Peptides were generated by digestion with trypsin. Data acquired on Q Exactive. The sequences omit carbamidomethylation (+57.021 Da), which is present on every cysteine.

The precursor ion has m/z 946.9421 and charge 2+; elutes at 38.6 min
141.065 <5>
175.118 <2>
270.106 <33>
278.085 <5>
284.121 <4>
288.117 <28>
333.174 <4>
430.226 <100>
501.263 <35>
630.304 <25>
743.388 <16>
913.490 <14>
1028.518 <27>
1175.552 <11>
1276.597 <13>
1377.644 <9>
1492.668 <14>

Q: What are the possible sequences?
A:
1) GTEIDTTM(ox)N(deam)GIIEAPGEK (confidence 99%)

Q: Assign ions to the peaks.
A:
y3	333.174
y4	430.226
y5	501.263
y6	630.304
y7	743.388
y9	913.490
y10	1028.518
y11	1175.552
y12	1276.597
y13	1377.644
y14	1492.668
b3	288.117
b2-H2O	141.065
b3-H2O	270.106
internal-PGE	284.121

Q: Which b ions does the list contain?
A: b3.

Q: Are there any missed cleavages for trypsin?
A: No missed cleavages.

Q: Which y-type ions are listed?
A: y3, y4, y5, y6, y7, y9, y10, y11, y12, y13 and y14.

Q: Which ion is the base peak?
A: m/z 430.226 is labelled y4, which refers to the last 4 residues (PGEK), charge 1+.